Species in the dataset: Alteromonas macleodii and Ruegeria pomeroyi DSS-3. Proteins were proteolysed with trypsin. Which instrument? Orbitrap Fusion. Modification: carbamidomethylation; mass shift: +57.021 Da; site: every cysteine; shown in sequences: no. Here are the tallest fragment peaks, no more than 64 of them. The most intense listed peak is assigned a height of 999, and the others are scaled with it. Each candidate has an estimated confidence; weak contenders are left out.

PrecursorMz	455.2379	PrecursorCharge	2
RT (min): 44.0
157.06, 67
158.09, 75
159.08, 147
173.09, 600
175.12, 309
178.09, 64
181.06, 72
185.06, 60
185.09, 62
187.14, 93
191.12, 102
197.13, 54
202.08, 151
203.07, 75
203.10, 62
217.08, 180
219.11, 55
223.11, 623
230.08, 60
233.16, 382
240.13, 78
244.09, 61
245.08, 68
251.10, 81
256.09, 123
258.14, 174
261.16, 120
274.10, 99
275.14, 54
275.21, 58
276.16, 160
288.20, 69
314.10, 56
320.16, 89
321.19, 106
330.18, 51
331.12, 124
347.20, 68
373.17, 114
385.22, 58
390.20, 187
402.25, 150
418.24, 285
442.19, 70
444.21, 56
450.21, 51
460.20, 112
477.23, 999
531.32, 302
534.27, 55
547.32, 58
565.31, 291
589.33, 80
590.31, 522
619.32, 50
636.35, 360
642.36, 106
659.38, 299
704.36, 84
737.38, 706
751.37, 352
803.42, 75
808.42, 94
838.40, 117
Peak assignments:
276.16 y2 +EK
390.20 y3 +N
477.23 y4 +S
590.31 y5 +I
737.38 y6 +F
808.42 y7 +A
173.09 b2 +TA
320.16 b3 +F
258.14 y2-18
373.17 y3-17
460.20 y4-17
331.12 internal-SNE
444.21 internal-ISNE
Suggested sequence: TAFISNEK 0.99
PTMs: none | Chemical formula: C40H64N10O14 | Calculated mass: 908.4603 Da | Explained intensity: 37% | Backbone bonds with an ion: 6 of 7 | Protein: Histone deacetylase family protein (SPO3195, Q5LNK8) | Measured neutral mass: 908.461 Da | Residues the ladder does not order: E7-K8
Probable co-eluting peptide: ASDAYNLR (2+, m/z 455.22): b2 159.08, y1 175.12, b3 274.10, y2 288.20, y3 402.25, y4 565.31, y5 636.35, y6 751.37, y7 838.40